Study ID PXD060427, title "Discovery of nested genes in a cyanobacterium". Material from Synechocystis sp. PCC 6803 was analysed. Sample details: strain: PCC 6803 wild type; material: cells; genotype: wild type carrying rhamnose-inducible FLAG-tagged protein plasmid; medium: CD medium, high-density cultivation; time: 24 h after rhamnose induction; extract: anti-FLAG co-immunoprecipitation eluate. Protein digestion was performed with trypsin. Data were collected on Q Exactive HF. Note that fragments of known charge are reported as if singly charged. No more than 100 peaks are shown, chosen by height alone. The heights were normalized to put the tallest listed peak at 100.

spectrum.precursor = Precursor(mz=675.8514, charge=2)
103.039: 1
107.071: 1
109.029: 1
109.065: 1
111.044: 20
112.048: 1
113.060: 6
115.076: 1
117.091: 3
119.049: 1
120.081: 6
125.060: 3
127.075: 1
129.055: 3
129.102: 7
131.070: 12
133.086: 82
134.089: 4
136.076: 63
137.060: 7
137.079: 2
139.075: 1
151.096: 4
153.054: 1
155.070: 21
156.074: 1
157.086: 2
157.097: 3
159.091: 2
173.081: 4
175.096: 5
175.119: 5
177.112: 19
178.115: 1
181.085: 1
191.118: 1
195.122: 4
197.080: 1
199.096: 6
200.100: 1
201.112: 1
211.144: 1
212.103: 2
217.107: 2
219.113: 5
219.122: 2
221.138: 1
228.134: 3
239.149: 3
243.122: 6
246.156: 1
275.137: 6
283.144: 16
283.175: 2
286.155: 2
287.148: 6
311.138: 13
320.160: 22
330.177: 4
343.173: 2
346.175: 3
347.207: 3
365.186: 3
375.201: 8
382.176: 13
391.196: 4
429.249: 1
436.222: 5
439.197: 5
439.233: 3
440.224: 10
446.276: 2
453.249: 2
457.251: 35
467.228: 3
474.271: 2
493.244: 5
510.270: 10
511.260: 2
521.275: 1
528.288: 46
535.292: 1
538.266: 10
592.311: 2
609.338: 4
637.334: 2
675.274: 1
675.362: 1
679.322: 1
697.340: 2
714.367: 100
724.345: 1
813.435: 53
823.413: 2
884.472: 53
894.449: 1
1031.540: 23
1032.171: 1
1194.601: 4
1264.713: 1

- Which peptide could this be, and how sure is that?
  GVYFAVWAPNAR, 0.99

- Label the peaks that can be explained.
  120.081	imm(F)
129.102	a2
136.076	imm(Y)
137.079	imm(Y) iso1
157.097	b2
159.091	imm(W)
175.119	y1
191.118	FA-CO internal
212.103	PN internal
219.113	FA internal
246.156	y2
283.144	YF-CO internal
286.155	VW internal
311.138	YF internal
320.160	b3
343.173	y3-NH3
382.176	YFA internal
439.233	a4
440.224	y4-NH3
457.251	y4
467.228	b4
510.270	a5
511.260	y5-NH3
528.288	y5
538.266	b5
609.338	a6
637.334	b6
697.340	y6-NH3
714.367	y6
813.435	y7
823.413	b7
884.472	y8
894.449	b8
1031.540	y9
1194.601	y10

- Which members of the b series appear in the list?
  b2, b3, b4, b5, b6, b7 and b8.